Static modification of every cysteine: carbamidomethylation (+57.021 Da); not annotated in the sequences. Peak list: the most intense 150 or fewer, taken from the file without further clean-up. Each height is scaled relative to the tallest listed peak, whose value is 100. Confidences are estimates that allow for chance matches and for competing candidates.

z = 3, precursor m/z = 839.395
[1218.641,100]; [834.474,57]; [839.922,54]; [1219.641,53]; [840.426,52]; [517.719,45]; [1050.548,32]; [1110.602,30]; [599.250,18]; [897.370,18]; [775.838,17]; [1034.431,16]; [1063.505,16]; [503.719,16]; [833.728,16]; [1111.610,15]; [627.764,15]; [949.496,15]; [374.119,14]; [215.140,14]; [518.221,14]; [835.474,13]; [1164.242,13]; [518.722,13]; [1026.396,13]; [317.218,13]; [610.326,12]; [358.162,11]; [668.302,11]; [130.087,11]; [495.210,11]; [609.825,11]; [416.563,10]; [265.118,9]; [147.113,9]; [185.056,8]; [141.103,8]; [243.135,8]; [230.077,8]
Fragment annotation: y1 +K at 147.113 | y3 +AV at 317.218 | y8 at 834.474 | y9 +D at 949.496 | y10 +T at 1050.548 | y12 +PA at 1218.641 | y12 2+ at 609.825 | b2 +DN at 230.077 | b9 at 897.370 | b10 +H at 1034.431 | b10 2+ at 517.719 | b11 2+ +Y at 599.250 | y1-NH3 at 130.087 | precursor-NH3 3+ at 833.728 | YT internal at 265.118 | b10 2+ isotope at 518.221 | b10 2+ 2nd isotope at 518.722 | y12 2+ isotope at 610.326 | y8 isotope at 835.474 | y12 isotope at 1219.641
Rank 1: DNGDGTHTVHYTPATDGPYTVAVK (prob. 90%)
PTMs: none; Share of listed intensity explained: 59%; Bonds covered: 10 of 23; Protein match: Filamin-C (Flnc, Q8VHX6); Position in protein: 1496-1519; Protein's organism: Mus musculus; Precursor neutral mass: 2515.163 Da; Residues whose order the peaks leave open: D1-N2, G3-V9, P13-A14, G17-V21, A22-V23

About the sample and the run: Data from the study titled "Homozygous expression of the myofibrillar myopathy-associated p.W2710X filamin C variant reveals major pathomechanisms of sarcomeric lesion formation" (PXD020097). The analysed material came from Mus musculus. Peptides were generated by digestion with trypsin. What were the spectra measured on? Q Exactive.